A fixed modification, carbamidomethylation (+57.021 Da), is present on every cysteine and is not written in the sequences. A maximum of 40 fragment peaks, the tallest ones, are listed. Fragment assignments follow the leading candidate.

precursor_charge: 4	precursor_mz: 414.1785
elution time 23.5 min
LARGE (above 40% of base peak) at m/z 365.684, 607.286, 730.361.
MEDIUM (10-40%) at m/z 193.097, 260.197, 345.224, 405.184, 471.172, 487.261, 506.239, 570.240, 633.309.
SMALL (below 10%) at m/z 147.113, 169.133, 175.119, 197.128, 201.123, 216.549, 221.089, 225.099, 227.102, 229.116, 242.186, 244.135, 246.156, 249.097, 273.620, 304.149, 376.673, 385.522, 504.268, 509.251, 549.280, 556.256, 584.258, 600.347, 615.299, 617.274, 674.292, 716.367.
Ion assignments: y1 +R = 175.119, b2-NH3 = 249.097
What it could be:
* QHYEAEHEYYER - low, 60%

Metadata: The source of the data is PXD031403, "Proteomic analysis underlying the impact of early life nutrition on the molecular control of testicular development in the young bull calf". Material from Bos taurus was analysed. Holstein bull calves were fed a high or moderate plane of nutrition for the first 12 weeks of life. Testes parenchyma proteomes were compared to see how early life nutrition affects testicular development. Experimental condition: material: testes parenchyma. Proteins were cut into peptides with trypsin. Instrument: Q Exactive (fragmentation by HCD).